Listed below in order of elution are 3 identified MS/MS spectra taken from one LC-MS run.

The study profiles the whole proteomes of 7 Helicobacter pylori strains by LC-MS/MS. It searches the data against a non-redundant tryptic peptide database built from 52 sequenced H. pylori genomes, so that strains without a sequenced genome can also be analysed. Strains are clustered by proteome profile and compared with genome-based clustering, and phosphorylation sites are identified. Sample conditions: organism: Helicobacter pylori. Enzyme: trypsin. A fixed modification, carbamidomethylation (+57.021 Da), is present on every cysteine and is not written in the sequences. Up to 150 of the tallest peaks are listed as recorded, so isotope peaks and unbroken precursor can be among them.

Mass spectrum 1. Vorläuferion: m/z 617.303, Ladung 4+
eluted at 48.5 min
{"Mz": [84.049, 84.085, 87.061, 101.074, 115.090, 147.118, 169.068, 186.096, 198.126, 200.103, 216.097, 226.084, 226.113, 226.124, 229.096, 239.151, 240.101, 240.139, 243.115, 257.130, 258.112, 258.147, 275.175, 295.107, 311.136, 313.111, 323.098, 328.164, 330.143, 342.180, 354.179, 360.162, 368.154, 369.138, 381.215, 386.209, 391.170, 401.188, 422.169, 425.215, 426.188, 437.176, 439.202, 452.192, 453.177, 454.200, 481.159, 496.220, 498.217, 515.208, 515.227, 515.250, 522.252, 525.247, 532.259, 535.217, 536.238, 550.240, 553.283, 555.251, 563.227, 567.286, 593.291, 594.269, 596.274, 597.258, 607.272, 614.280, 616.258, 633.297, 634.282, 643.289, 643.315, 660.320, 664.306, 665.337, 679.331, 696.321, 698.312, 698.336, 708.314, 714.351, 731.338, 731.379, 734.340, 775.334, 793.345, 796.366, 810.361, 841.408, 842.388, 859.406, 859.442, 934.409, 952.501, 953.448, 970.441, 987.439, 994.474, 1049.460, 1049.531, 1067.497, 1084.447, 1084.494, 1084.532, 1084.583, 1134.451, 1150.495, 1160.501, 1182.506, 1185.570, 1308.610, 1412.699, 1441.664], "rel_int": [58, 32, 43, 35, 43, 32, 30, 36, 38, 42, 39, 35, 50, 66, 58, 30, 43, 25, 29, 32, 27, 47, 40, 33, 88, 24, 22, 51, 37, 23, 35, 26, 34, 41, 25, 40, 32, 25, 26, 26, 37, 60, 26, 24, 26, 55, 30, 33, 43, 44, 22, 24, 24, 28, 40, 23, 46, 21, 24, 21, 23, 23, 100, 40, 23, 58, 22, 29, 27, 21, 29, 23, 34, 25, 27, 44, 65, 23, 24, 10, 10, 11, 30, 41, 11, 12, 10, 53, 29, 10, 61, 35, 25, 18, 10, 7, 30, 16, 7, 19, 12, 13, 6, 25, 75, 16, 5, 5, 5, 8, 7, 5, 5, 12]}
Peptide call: ANTNNVTPQNNLTPQQAQQEQK [0.90]
Calculated mass: 2465.1895 Da
Stretches of unproven order: A1-N5, T7-N10, N11-L12, P14-Q15, Q18-E20, Q21-K22
Fragment ions:
y2-NH3 258.147
y2 275.175
int(NNV) 328.164
int(NTN) 330.143
int(NNL) 342.180
int(PQQ) 354.179
y3-H2O 386.209
int(PQQA) 425.215
b5 515.227
y4-NH3 515.250
int(PQNNL) 567.286
y10^2 593.291
b6-H2O 596.274
b6-NH3 597.258
b6 614.280
y5-NH3 643.315
y5 660.320
b7-NH3 698.312
y12-NH3^2 698.336
y6-NH3 714.351
y6 731.379
y7-H2O 841.408
y7-NH3 842.388
y7 859.442
y8-NH3 970.441
y9-NH3 1067.497
y9 1084.532
y10 1185.570
y12 1412.699

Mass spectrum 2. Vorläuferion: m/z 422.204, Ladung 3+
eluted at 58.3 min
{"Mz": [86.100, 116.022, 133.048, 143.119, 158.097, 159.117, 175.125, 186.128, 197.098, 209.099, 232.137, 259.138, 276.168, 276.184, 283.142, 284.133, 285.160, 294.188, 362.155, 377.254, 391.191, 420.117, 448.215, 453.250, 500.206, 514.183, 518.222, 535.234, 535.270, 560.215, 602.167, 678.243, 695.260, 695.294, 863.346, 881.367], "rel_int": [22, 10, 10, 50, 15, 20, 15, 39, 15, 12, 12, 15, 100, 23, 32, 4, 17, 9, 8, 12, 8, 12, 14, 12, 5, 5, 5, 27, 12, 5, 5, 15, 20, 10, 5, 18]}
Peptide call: GLNVSVCSGDTR [0.90]
Calculated mass: 1263.5877 Da
Stretches of unproven order: G1-N3, S5-S8, T11-R12
Fragment ions:
a2 143.119
y2-NH3 259.138
y2 276.168
b3 285.160
y3 391.191
int(CSGD) 420.117
y4 448.215
b5-H2O 453.250
y5-NH3 518.222
y6-NH3 678.243
y8 881.367

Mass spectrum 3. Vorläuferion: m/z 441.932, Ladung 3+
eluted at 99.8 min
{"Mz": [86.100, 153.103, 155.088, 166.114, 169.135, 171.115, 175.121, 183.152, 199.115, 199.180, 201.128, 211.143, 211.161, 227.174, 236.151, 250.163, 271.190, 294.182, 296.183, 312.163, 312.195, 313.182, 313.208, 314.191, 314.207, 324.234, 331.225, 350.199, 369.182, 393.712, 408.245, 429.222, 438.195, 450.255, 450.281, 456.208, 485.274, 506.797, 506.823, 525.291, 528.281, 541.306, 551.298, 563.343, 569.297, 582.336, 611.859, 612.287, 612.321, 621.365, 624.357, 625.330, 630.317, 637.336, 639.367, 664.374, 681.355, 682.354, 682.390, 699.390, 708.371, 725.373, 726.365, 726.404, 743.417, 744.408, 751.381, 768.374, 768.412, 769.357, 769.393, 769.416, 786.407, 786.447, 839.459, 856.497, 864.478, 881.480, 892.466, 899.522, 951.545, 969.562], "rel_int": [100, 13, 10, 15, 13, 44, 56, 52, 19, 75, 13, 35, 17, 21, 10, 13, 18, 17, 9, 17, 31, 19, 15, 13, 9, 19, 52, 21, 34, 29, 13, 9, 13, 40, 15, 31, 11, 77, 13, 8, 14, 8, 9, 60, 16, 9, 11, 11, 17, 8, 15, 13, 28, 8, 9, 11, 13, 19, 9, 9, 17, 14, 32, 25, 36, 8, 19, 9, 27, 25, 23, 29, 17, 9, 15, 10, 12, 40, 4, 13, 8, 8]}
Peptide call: TPLIISGPVDRR [0.99]
Calculated mass: 1322.7670 Da
Stretches of unproven order: G7-D10
Fragment ions:
y2^2 166.114
a2 171.115
y1 175.121
b3-H2O 294.182
b3 312.195
y2-H2O 313.208
y2-NH3 314.191
int(IIS) 314.207
y2 331.225
y6^2 350.199
y7^2 393.712
y11^3 408.245
y3-NH3 429.222
y8^2 450.255
y9^2 506.797
y4-NH3 528.281
y10^2 563.343
y11^2 611.859
y5-H2O 624.357
y5-NH3 625.330
y6-NH3 682.354
y6 699.390
y7-H2O 768.412
y7-NH3 769.393
y7 786.407
y8-H2O 881.480
y8 899.522